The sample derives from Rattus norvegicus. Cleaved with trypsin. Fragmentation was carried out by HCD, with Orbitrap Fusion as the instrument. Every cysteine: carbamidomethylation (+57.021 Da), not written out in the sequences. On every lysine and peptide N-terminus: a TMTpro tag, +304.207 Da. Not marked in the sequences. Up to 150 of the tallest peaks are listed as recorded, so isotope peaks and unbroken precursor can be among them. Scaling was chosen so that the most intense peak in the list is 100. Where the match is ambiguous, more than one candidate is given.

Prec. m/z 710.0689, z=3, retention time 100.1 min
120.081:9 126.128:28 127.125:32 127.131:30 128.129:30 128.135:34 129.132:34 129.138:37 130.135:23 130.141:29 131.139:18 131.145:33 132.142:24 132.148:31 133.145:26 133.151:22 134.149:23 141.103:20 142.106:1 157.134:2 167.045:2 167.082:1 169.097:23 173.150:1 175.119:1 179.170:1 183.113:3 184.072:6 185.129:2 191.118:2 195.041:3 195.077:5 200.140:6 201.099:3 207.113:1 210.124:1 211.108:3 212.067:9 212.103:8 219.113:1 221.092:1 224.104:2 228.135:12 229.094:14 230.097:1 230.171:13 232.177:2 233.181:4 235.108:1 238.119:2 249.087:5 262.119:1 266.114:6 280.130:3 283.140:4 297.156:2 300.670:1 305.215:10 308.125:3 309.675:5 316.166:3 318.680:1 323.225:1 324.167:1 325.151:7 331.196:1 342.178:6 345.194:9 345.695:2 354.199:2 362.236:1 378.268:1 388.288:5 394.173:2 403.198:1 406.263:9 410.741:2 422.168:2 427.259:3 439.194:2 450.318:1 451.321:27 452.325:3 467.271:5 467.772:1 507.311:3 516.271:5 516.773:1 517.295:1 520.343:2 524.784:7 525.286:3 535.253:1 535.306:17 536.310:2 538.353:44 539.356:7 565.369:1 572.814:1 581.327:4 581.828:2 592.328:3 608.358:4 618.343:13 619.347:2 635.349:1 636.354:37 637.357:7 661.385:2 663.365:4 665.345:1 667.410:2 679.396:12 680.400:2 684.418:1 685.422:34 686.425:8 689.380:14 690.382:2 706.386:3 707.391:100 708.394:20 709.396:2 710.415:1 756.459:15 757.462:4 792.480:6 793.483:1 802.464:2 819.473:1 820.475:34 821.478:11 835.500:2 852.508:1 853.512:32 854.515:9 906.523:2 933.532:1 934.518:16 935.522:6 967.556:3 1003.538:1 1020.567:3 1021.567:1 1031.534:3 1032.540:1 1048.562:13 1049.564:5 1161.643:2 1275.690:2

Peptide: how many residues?
14 residues long.

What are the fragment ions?
707.391 [b4], 538.353 [y2], 636.354 [b3], 129.138 [reporter ion], 128.135 [reporter ion], 129.132 [reporter ion], 685.422 [y3], 820.475 [b5], 131.145 [reporter ion], 127.125 [reporter ion], 853.512 [y5], 132.148 [reporter ion], 127.131 [reporter ion], 128.129 [reporter ion], 130.141 [reporter ion], 126.128 [reporter ion], 451.321 [y1], 133.145 [reporter ion], 132.142 [reporter ion], 169.097 [int PA], 134.149 [reporter ion], 130.135 [reporter ion], 133.151 [reporter ion], 708.394 [b4 iso1], 141.103 [int PA-CO], 131.139 [reporter ion], 535.306 [b2], 934.518 [b6], 756.459 [y4], 689.380 [b4-H2O], 229.094 [int NN], 1048.562 [b7], 618.343 [b3-H2O], 228.135 [int IN], 679.396 [a4], 821.478 [b5 iso1], 305.215 [cleaved tag], 120.081 [Imm-F], 854.515 [y5 iso1], 406.263 [b1], 686.425 [y3 iso1], 212.103 [int NP], 539.356 [y2 iso1], 637.357 [b3 iso1], 342.178 [int INN], 200.140 [int IN-CO], 792.480 [a5], 935.522 [b6 iso1], 1049.564 [b7 iso1], 757.462 [y4 iso1], 283.140 [int NPA], 608.358 [a3], 967.556 [y6], 452.325 [y1 iso1], 316.166 [int PAF], 1031.534 [b7-NH3], 1020.567 [a7], 201.099 [int NN-CO], 507.311 [a2], 427.259 [y5^2], 157.134 [int AI-CO], 191.118 [int AF-CO], 619.347 [b3-H2O iso1], 906.523 [a6], 690.382 [b4-H2O iso1], 680.400 [a4 iso1], 709.396 [b4 iso2], 536.310 [b2 iso1], 520.343 [y2-H2O], 835.500 [y5-H2O], 802.464 [b5-H2O], 667.410 [y3-H2O], 185.129 [int AI], 1275.690 [b9], 1161.643 [b8], 235.108 [int FS], 517.295 [b2-H2O], 793.483 [a5 iso1], 1032.540 [b7-NH3 iso1], 403.198 [int PAFS], 378.268 [a1], 142.106 [int PA-CO iso1], 230.097 [int NN iso1], 1021.567 [a7 iso1], 207.113 [int FS-CO], 219.113 [int AF]

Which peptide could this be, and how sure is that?
1) TETAINNLNPAFSK: confident